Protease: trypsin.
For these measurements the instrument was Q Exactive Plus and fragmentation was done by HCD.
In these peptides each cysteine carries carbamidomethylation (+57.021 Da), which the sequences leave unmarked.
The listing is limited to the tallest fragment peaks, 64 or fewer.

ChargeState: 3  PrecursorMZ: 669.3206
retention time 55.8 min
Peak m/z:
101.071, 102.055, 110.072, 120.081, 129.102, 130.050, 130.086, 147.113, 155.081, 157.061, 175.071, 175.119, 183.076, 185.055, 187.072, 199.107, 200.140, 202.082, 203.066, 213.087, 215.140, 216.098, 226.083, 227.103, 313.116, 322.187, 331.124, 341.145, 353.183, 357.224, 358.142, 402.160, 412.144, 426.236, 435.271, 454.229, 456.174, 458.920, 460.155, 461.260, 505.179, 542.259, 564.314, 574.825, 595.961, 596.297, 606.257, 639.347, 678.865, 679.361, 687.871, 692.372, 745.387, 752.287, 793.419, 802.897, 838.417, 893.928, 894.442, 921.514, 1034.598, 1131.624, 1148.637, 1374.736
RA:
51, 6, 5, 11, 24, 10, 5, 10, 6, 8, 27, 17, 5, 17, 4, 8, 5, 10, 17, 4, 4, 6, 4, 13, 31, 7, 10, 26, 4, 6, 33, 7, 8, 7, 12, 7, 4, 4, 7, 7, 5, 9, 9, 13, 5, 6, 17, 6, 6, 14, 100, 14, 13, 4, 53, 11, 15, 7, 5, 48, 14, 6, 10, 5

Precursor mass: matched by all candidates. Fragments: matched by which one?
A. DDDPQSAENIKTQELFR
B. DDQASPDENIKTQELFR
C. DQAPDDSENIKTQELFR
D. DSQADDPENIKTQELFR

Answer D: DSQADDPENIKTQELFR.

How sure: near certain
Matched peaks: 101.071: imm(Q) | 102.055: imm(E) | 120.081: imm(F) | 175.071: a2 | 175.119: y1 | 185.055: b2-H2O | 187.072: internal AD | 199.107: internal PE-CO | 203.066: b2 | 213.087: internal DP | 216.098: internal SQ | 227.103: internal PE | 313.116: b3-H2O | 322.187: y2 | 331.124: b3 | 341.145: internal PEN | 402.160: b4 | 435.271: y3 | 454.229: internal PENI | 456.174: internal DPEN | 461.260: y7 2+ | 564.314: y4 | 574.825: y9 2+ | 639.347: y10 2+ | 678.865: y11-H2O 2+ | 679.361: y11-NH3 2+ | 687.871: y11 2+ | 692.372: y5 | 745.387: y12 2+ | 793.419: y6 | 802.897: y13 2+ | 838.417: y14 2+ | 893.928: y15-NH3 2+ | 921.514: y7 | 1034.598: y8 | 1131.624: y9-NH3 | 1148.637: y9 | 1374.736: y11